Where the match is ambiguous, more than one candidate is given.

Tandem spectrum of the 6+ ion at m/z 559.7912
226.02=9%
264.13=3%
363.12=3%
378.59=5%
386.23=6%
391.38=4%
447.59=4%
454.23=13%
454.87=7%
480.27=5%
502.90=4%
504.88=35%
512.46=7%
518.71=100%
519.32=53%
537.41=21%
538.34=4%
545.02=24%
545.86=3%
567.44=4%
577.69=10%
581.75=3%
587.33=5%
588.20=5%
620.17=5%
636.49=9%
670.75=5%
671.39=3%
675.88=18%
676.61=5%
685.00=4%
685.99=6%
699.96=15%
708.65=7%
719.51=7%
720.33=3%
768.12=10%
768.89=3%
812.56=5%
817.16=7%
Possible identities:
* [TMT6plex]-AATAARPPAPPPAPQPPS[Phospho]PTPS[Phospho]PPRPTLAR: toss-up, 55%
* [TMT6plex]-AATAARPPAPPPAPQPPS[Phospho]PT[Phospho]PSPPRPTLAR: long shot, 20%
* [TMT6plex]-AATAARPPAPPPAPQPPSPT[Phospho]PS[Phospho]PPRPTLAR: long shot, 20%
The peaks do not settle the modification site.
Taxon: Homo sapiens
Neutral mass: 3352.704 Da
Fragment matches (best match):
| m/z | ion |
|---|---|
| 454.23 | y8++ |
| 518.71 | b9++ |
| 537.41 | y10-H3PO4++ |
| 577.69 | y15+++ |
| 636.49 | y12-H3PO4++ |
| 699.96 | b13++ |
| 812.56 | b15++ |

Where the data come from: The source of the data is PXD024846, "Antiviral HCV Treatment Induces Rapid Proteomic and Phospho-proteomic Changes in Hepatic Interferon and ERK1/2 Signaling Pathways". Sample species: Homo sapiens. Sample details: material: liver biopsy; clinical group: chronic hepatitis C virus infection; treatment: before and after direct-acting antiviral therapy mixed in TMT plex. Instrument | Orbitrap Fusion. Fragment tolerance: 0.5 m/z.